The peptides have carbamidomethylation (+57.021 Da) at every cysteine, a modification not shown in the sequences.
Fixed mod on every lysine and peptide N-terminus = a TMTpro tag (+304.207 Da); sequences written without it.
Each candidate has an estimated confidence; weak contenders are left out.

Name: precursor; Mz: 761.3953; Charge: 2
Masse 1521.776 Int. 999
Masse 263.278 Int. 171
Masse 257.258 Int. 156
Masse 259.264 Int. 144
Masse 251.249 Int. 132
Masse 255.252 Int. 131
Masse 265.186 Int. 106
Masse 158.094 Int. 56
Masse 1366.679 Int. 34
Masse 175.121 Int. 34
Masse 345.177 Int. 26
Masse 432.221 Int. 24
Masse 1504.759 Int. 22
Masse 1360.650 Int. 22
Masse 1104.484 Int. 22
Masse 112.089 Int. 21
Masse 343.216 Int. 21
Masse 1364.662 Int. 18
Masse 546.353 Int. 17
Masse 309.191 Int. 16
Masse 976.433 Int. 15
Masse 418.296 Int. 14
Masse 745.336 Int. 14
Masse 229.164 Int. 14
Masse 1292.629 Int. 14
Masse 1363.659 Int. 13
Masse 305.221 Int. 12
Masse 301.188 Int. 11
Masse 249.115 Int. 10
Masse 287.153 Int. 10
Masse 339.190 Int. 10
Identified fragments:
y1-NH3 158.094
y1 175.121
b1 418.296
y4 432.221
b2 546.353
y9 976.433
y10 1104.484
prec 1521.776
Possible sequences:
1. IQVDNTDAEGR: 75%
2. something else: 25%

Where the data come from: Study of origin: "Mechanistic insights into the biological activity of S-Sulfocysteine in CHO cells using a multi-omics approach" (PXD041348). The sample originates from Cricetulus griseus. enzyme=trypsin. Acquired on timsTOF Pro.